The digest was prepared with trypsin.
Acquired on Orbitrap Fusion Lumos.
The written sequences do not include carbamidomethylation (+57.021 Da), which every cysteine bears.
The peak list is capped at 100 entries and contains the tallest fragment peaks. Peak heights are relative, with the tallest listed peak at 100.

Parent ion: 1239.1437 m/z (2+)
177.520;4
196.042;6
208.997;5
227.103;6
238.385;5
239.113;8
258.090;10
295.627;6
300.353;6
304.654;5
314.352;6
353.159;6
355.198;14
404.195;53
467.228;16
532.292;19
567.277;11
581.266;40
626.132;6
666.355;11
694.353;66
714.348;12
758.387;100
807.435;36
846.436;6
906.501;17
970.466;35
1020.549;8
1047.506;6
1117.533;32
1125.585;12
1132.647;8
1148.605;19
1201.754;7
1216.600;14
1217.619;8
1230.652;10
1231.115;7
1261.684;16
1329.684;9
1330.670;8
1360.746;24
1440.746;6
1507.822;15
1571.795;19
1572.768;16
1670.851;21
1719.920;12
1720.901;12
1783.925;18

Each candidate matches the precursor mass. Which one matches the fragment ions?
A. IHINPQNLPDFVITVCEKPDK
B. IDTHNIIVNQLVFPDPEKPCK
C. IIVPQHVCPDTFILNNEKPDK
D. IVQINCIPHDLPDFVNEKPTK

B
Matching b and y ions: 0 for A, 21 for B, 0 for C and 1 for D.

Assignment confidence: secure
Assignments: 404.195: y3, 532.292: y4, 758.387: y6, 970.466: y8, 1117.533: y9, 1216.600: y10, 1329.684: y11, 1571.795: y13, 1670.851: y14, 1783.925: y15, 467.228: b4, 581.266: b5, 694.353: b6, 807.435: b7, 906.501: b8, 1020.549: b9, 1148.605: b10, 1261.684: b11, 1360.746: b12, 1507.822: b13, 1719.920: b15, 666.355: a6, 227.103: int(PE), 239.113: int(TH), 258.090: int(PC), 353.159: int(THN), 355.198: int(PEK), 567.277: int(PDPEK)